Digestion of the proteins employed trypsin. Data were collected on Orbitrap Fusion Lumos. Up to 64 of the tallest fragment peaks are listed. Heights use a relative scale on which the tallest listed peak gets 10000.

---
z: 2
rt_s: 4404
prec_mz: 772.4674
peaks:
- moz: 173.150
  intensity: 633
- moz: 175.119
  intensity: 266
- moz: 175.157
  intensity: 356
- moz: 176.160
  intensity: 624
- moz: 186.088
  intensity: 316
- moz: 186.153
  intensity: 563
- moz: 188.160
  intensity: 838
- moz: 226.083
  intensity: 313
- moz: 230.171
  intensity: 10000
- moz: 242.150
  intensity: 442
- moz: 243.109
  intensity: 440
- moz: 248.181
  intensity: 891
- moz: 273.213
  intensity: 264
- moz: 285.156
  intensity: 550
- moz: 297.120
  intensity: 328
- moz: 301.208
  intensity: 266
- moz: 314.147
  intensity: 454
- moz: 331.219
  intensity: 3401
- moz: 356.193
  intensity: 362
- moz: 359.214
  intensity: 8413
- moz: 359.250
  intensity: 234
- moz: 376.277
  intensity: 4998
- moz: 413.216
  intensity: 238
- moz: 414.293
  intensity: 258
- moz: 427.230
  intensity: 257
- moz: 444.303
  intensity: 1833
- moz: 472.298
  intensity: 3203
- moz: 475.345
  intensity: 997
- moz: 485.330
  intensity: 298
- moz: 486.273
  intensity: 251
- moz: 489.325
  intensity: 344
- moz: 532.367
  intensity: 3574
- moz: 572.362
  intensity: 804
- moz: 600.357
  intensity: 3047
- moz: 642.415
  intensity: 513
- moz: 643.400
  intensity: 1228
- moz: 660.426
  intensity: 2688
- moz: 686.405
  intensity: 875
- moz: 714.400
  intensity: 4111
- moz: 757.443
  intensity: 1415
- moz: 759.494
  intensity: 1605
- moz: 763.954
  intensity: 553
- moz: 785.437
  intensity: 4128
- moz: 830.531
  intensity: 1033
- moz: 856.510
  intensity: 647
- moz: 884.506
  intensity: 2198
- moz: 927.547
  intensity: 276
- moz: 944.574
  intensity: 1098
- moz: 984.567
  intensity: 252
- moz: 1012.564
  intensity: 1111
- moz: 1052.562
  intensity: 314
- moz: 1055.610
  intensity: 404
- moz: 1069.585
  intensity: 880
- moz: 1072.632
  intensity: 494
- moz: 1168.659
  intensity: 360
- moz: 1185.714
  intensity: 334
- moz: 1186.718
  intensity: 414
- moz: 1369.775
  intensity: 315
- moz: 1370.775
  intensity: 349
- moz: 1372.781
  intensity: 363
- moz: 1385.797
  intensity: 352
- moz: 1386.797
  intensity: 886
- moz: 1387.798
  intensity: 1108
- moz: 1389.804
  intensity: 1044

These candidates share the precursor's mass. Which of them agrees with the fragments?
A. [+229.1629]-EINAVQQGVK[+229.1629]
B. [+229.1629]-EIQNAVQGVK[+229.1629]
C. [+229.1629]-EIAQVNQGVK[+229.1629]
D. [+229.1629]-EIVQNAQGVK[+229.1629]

B, namely [+229.1629]-EIQNAVQGVK[+229.1629].

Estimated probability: 99%
Fragment annotation: 186.088 (int. NA), 230.171 (intact tag), 242.150 (int. IQ), 243.109 (int. QN), 285.156 (int. NAV), 314.147 (int. QNA), 331.219 (a1), 356.193 (int. IQN), 359.214 (b1), 359.250 (y1-17), 376.277 (y1), 413.216 (int. QNAV), 427.230 (int. IQNA), 444.303 (a2), 472.298 (b2), 475.345 (y2), 532.367 (y3), 572.362 (a3), 600.357 (b3), 642.415 (y4-18), 643.400 (y4-17), 660.426 (y4), 686.405 (a4), 714.400 (b4), 757.443 (a5), 759.494 (y5), 763.954 (precursor-17^2+), 785.437 (b5), 830.531 (y6), 856.510 (a6), 884.506 (b6), 927.547 (y7-17), 944.574 (y7), 984.567 (a7), 1012.564 (b7), 1052.562 (b8-17), 1055.610 (y8-17), 1069.585 (b8), 1072.632 (y8), 1168.659 (b9), 1185.714 (y9), 1186.718 (y9 isotope)